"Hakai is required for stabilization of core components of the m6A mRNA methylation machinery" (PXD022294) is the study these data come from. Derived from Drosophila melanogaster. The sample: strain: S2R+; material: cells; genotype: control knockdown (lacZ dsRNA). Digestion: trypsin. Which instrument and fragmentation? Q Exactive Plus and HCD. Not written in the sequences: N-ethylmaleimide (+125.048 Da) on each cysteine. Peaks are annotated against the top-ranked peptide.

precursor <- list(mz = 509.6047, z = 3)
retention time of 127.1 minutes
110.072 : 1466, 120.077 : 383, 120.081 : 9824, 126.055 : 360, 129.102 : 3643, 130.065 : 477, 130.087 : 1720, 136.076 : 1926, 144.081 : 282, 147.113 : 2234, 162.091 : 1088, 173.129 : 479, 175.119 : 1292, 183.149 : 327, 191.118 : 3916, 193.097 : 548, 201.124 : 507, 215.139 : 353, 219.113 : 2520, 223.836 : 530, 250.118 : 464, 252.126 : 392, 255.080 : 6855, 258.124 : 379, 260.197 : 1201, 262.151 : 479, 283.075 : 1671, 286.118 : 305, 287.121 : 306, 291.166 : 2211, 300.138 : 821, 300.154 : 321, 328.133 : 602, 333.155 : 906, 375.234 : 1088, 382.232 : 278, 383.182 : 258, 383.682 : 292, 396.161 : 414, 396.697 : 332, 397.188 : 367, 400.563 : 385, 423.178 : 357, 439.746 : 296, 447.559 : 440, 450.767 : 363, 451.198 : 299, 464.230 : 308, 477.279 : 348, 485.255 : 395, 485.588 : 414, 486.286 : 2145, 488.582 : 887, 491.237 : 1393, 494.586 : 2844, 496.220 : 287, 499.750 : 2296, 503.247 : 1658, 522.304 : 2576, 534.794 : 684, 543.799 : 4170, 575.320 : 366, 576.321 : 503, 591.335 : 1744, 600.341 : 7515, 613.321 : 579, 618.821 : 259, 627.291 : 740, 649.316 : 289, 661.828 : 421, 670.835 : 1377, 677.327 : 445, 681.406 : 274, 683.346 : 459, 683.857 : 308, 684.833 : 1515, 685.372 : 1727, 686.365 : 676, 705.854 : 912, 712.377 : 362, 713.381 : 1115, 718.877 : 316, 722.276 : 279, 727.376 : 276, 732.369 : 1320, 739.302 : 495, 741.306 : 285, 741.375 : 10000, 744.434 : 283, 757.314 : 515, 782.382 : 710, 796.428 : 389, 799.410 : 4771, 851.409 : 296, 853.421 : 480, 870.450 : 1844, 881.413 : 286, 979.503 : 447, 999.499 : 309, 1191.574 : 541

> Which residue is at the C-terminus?
The residue is lysine (K).

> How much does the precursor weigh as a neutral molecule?
(m/z − 1.00728) × 3 = 1525.792 Da.

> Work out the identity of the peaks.
600.341 = y11++, 543.799 = y10++, 129.102 = y1-H2O, 147.113 = y1, 291.166 = y3, 486.286 = y9++, 591.335 = y11-H2O++, 130.087 = y1-NH3, 503.247 = y5, 300.138 = a2, 534.794 = y10-H2O++, 328.133 = b2, 252.126 = y5++, 400.563 = y11+++, 450.767 = y8++, 477.279 = y9-H2O++, 300.154 = LDA internal, 618.821 = b10++

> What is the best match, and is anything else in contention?
- CVLDALRKPDGSK, probability 99%
Likely interfering peptide: FANYFLSR (2+), giving 175.119 = y1, 219.113 = b2, 262.151 = y2, 333.155 = b3, 375.234 = y3, 496.220 = b4, 522.304 = y4, 799.410 = y6, 870.450 = y7